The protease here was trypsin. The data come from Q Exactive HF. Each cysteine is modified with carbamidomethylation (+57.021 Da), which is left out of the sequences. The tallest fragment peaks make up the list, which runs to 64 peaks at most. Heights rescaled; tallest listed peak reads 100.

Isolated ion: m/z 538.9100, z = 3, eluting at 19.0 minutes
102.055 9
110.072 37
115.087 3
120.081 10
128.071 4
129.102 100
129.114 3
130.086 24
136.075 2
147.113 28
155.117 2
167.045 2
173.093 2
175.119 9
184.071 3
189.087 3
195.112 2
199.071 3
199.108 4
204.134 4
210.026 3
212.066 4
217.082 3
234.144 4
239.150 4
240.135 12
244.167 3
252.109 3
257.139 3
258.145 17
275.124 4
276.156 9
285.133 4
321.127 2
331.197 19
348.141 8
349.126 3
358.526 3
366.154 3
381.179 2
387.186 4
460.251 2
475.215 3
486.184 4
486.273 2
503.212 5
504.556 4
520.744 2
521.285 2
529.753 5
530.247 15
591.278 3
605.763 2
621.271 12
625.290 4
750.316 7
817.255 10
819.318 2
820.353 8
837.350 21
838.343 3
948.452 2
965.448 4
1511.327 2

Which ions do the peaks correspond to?
102.055 = imm E; 110.072 = imm H; 120.081 = imm F; 129.102 = y1-H2O; 130.086 = y1-NH3; 147.113 = y1; 189.087 = internal SE-CO; 199.071 = internal SE-H2O; 212.066 = b2-NH3; 217.082 = internal SE; 252.109 = b4 2+; 257.139 = internal HF-CO; 258.145 = y2-H2O; 275.124 = internal HH; 276.156 = y2; 285.133 = internal HF; 348.141 = b3-H2O; 349.126 = b3-NH3; 366.154 = b3; 381.179 = b6-NH3 2+; 387.186 = y3-H2O; 475.215 = a4; 486.184 = b4-NH3; 503.212 = b4; 605.763 = b10 2+; 621.271 = y5; 625.290 = y10 2+; 750.316 = y6; 837.350 = y7; 965.448 = y8

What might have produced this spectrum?
NNHHFKSESEEEK, probability 99%

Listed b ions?
b3, b4 and b10.

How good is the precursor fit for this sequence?
We calculate m/z 538.9096, so the error is +0.7 ppm.